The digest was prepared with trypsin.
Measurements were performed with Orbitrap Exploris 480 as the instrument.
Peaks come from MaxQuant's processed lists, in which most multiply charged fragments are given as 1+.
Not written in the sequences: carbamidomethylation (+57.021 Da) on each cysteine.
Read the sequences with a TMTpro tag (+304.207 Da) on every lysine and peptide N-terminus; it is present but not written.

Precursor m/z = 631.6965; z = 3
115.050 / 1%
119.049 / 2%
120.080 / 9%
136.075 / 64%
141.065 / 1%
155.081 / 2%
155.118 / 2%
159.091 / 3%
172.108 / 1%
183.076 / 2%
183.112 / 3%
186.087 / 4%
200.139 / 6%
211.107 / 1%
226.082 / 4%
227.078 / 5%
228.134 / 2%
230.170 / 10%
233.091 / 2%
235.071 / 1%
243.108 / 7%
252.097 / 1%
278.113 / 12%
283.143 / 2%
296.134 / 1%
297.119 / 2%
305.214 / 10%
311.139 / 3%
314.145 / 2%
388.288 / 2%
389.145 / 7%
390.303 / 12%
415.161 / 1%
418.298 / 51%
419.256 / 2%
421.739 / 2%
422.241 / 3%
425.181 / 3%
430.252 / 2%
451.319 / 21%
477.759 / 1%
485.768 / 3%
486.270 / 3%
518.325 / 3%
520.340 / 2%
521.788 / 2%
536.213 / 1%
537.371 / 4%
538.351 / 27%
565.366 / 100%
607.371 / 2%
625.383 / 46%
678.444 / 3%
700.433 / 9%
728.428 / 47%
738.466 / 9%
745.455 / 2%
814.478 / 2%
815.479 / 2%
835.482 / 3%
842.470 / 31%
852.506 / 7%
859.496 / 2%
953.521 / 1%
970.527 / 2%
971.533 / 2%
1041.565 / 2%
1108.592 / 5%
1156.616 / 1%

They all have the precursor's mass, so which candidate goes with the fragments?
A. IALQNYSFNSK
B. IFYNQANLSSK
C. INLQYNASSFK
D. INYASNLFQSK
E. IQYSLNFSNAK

Answer: B

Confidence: 0.99
Matched peaks:
mz,ion
451.319,y1
538.351,y2
625.383,y3
738.466,y4
852.506,y5
418.298,b1
565.366,b2
728.428,b3
842.470,b4
970.527,b5
1041.565,b6
520.340,y2-18
607.371,y3-18
835.482,y5-17
390.303,a1
537.371,a2
700.433,a3
814.478,a4
186.087,int AN
200.139,int NL-28
228.134,int NL
243.108,int NQ
278.113,int YN
283.143,int FY-28
311.139,int FY
314.145,int NQA
425.181,int FYN
120.080,Imm-F
136.075,Imm-Y
305.214,whole tag